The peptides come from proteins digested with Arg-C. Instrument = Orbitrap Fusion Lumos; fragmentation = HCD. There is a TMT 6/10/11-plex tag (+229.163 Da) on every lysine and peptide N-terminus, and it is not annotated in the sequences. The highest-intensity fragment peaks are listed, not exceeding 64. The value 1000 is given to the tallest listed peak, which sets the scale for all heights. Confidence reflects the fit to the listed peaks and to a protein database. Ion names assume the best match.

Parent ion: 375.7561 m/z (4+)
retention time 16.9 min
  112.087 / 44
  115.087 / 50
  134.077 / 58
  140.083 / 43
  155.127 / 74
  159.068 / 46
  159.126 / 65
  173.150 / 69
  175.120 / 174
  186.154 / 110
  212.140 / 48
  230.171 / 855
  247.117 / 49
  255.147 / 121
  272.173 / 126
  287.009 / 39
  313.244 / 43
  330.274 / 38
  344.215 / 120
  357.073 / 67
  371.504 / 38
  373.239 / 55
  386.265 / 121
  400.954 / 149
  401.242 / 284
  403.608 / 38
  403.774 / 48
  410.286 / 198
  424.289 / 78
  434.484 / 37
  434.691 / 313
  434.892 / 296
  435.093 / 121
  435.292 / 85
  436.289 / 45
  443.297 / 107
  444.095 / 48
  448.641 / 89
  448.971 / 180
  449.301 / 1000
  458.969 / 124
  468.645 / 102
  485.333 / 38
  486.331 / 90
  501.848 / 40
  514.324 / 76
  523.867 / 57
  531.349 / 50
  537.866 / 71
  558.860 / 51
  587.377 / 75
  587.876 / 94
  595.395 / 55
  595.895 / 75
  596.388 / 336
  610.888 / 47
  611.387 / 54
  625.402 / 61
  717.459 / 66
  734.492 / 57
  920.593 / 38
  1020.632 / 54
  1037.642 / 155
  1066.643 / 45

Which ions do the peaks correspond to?
- 112.087: Imm-R-NH3
- 175.120: y1
- 230.171: intact tag
- 255.147: y2-NH3
- 272.173: y2
- 344.215: b1
- 371.504: parent-NH3 4+
- 373.239: a2
- 386.265: y6 3+
- 401.242: b2
- 410.286: b5 3+
- 436.289: b4 2+
- 485.333: y4-NH3 2+
- 486.331: a3
- 514.324: b3

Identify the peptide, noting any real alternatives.
NGIKKPR [99%]